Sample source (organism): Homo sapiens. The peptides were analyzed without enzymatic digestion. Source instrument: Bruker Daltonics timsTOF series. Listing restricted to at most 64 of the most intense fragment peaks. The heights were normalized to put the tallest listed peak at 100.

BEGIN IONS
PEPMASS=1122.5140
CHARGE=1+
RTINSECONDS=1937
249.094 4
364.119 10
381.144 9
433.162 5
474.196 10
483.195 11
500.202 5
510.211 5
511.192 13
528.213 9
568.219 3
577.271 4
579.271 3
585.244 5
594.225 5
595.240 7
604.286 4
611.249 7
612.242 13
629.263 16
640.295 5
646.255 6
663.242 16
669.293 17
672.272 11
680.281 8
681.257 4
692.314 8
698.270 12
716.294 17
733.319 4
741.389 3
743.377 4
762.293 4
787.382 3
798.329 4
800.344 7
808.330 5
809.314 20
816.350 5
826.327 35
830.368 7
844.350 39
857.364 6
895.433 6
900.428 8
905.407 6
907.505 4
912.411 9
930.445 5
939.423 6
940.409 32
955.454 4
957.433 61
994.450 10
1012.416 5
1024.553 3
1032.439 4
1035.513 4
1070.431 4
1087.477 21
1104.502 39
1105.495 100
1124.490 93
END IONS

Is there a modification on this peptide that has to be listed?
No modifications to list.

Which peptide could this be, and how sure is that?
{"QHDFTSQIF": 0.99}

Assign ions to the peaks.
b3: 381.144
b4-H2O: 510.211
b4-NH3: 511.192
b4: 528.213
b5-H2O: 611.249
b5-NH3: 612.242
b5: 629.263
b6: 716.294
a7: 816.350
b7-H2O: 826.327
b7: 844.350
b8-H2O: 939.423
b8-NH3: 940.409
b8: 957.433
y8: 994.450
p-H2O: 1104.502
p-NH3: 1105.495